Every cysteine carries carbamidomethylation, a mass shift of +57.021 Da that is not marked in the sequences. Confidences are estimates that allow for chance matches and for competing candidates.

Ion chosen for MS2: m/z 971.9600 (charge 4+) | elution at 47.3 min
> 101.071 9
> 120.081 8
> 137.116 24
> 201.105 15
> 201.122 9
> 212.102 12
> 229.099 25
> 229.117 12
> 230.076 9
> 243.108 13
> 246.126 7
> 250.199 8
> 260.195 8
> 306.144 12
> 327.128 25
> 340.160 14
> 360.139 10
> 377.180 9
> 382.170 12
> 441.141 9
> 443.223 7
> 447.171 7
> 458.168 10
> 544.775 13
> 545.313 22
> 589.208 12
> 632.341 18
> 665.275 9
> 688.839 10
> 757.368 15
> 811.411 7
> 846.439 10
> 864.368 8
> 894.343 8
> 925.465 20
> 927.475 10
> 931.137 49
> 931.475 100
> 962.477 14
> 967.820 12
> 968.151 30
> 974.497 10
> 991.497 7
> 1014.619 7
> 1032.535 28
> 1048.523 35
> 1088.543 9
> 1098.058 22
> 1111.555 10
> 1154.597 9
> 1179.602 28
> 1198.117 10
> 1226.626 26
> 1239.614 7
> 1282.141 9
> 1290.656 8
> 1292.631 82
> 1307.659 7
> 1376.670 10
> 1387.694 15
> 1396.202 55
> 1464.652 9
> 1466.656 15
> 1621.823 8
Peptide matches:
  NDPMMSFAAQ[Deamidated]PNQGSLVNQNLLHHQHQTQGALGGSR [50%]
  NDPMMSFAAQPNQGSLVNQNLLHHQHQTQGALGGSR as its M+1 isotope [45%]
Either deamidation, or the instrument picked a heavier isotope.
Organism: Homo sapiens
Ions assigned, taking the likeliest candidate: 101.071 [imm(Q)]; 120.081 [imm(F)]; 230.076 [b2]; 306.144 [internal SFA]; 327.128 [b3]; 340.160 [internal PNQ]; 360.139 [internal PMM]; 377.180 [internal SFAA]; 441.141 [b4-NH3]; 447.171 [internal PMMS]; 458.168 [b4]; 589.208 [b5]; 665.275 [internal PMMSFA]; 688.839 [y13++]; 757.368 [y14++]; 846.439 [y9]; 894.343 [b8]; 927.475 [y17++]; 931.137 [y26+++]; 931.475 [y26+++ isotope]; 974.497 [y10]; 991.497 [y18++]; 1048.523 [y19++]; 1098.058 [y20++]; 1111.555 [y11]; 1154.597 [y21++]; 1198.117 [y22++]; 1226.626 [y23++]; 1239.614 [y12]; 1282.141 [y24-NH3++]; 1290.656 [y24++]; 1376.670 [y13]; 1387.694 [y26-NH3++]; 1396.202 [y26++]

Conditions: The sample was obtained from Homo sapiens. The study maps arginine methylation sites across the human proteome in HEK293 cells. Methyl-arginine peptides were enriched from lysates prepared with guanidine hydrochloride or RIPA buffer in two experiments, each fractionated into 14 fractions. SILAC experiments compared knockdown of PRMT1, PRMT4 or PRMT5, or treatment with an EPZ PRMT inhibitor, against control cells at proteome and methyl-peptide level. Recorded for this sample: strain: HEK293; material: cells; extract: total proteome; method: SILAC labelling; fraction: 13. Proteins were subjected to digestion with trypsin. The experiment used HCD for fragmentation.